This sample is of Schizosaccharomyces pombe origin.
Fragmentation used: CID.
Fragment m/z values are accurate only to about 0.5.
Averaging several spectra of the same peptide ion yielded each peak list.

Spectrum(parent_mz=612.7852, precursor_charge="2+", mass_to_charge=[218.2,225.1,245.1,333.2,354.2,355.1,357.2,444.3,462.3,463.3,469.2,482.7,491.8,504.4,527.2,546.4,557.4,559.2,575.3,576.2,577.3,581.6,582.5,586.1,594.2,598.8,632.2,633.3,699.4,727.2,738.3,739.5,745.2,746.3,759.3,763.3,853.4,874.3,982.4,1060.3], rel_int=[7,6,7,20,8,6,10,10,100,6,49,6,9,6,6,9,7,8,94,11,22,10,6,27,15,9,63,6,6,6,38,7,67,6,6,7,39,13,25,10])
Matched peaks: 218.2 y2, 333.2 y3, 462.3 y4, 575.3 y5, 738.3 y6, 853.4 y7, 982.4 y8, 491.8 y8^2, 763.3 b6, 444.3 y4-H2O, 557.4 y5-H2O, 482.7 y8-H2O^2, 225.1 b2-H2O, 354.2 b3-H2O, 469.2 b4-H2O, 632.2 b5-H2O, 874.3 b7-H2O, 463.3 y4 M+1, 576.2 y5 M+1, 633.3 b5-H2O M+1
Possible identities: {"ELEDYIEDAK": "99%"}
Modifications: none | Elemental formula: C53H81N11O22 | Theoretical neutral mass: 1223.5558 Da | Intensity explained: 68% | Bonds covered: 7 of 9 | Order taken from the database: E1-L2, A9-K10